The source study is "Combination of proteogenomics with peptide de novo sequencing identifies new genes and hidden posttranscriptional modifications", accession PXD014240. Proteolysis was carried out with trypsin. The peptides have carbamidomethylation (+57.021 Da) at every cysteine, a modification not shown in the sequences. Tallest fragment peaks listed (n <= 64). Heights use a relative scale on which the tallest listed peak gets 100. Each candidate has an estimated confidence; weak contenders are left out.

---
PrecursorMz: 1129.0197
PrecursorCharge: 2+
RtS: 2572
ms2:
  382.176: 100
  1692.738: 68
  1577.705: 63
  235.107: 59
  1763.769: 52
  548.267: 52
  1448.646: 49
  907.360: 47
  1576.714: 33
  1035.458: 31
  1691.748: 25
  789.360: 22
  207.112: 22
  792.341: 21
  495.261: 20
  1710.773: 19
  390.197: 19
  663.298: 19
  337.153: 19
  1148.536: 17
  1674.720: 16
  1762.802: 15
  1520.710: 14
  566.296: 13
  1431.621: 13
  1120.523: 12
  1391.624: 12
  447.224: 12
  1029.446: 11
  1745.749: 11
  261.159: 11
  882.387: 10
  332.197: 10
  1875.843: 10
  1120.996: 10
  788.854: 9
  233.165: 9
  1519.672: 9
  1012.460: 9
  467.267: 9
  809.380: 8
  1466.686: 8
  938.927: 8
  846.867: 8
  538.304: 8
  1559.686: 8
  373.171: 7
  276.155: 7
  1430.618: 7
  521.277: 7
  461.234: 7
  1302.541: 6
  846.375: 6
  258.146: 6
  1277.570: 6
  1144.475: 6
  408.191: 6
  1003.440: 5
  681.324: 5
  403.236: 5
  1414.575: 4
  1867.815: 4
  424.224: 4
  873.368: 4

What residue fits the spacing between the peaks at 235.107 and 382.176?
The interval measures 147.069 and matches phenylalanine (F), residue mass 147.068.

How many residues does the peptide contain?
Residue count: 21.

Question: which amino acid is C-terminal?
K, that is, lysine.

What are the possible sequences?
AYFLADGAGNELKDEDSANEK (99%)

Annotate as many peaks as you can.
a2 207.112; FL-CO internal 233.165; b2 235.107; y2-H2O 258.146; FL internal 261.159; y2 276.155; FLA internal 332.197; y3-NH3 373.171; b3 382.176; y3 390.197; YFL internal 424.224; FLAD internal 447.224; y4 461.234; a4 467.267; b4 495.261; a5 538.304; y5 548.267; b5 566.296; y6 663.298; b6 681.324; y15²⁺ 788.854; b15-NH3²⁺ 789.360; y7 792.341; b8 809.380; y16²⁺ 846.375; b16-NH3²⁺ 846.867; y17-NH3²⁺ 873.368; y8 907.360; y19-NH3²⁺ 1003.440; y9 1035.458; y10 1148.536; y11 1277.570; y12 1391.624; y13-H2O 1430.618; y13-NH3 1431.621; y13 1448.646; y14 1519.672; y15-NH3 1559.686; y15 1576.714; b15-NH3 1577.705; y16-NH3 1674.720; y16 1691.748; b16-NH3 1692.738; y17-NH3 1745.749; b18 1867.815; y18 1875.843

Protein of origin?
NmrA-like domain-containing protein (SMACR_07474, A0A8S8ZJ84), residues 268 to 288.